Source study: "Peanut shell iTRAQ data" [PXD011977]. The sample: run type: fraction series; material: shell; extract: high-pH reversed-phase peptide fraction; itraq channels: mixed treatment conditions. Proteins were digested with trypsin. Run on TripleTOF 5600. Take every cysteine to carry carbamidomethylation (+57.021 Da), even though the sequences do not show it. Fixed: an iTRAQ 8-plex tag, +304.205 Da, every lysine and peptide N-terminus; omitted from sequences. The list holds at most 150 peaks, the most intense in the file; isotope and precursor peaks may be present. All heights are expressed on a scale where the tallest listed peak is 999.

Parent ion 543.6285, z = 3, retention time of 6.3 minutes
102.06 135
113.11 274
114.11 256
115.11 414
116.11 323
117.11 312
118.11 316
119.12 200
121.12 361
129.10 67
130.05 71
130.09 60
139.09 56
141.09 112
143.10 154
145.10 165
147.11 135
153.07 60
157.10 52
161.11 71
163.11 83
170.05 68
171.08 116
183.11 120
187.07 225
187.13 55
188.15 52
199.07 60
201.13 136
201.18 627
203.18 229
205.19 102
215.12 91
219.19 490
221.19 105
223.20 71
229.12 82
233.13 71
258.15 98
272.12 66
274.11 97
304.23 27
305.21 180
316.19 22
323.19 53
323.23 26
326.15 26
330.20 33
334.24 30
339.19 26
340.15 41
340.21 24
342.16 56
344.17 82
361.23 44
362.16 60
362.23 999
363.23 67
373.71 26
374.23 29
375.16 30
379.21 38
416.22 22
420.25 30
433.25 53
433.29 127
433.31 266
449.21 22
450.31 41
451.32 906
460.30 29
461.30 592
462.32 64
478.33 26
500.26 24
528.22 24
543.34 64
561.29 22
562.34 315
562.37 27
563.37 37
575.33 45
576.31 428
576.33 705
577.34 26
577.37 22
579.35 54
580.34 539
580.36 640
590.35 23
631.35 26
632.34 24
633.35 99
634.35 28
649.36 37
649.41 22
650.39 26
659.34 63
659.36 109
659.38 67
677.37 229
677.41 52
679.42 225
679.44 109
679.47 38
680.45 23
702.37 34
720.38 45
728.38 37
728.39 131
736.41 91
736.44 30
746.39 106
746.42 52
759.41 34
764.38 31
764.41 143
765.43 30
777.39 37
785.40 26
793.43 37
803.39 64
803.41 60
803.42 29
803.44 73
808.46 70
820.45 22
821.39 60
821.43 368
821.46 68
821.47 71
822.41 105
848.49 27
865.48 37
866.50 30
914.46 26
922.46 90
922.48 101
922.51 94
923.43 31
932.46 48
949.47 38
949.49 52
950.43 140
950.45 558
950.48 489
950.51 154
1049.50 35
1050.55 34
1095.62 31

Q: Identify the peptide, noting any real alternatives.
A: {"GVDTSGEVEK": "99%"}

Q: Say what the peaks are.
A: 451.32 y1, 580.36 y2, 679.42 y3, 340.21 y3++, 808.46 y4, 865.48 y5, 433.25 y5++, 362.23 b1, 461.30 b2, 576.33 b3, 677.37 b4, 764.41 b5, 821.43 b6, 950.48 b7, 562.34 y2-H2O, 659.36 b4-H2O, 746.39 b5-H2O, 803.41 b6-H2O, 932.46 b7-H2O, 334.24 a1, 433.31 a2, 736.41 a5, 793.43 a6, 922.48 a7, 187.07 GE internal, 229.12 EV internal, 113.11 reporter, 114.11 reporter, 115.11 reporter, 116.11 reporter, 117.11 reporter, 118.11 reporter, 119.12 reporter, 121.12 reporter, 363.23 b1 iso1

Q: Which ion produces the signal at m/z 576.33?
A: m/z 576.33 is assigned as b3, that is, the first 3 residues (GVD), charge 1+.

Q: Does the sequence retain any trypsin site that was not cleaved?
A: No.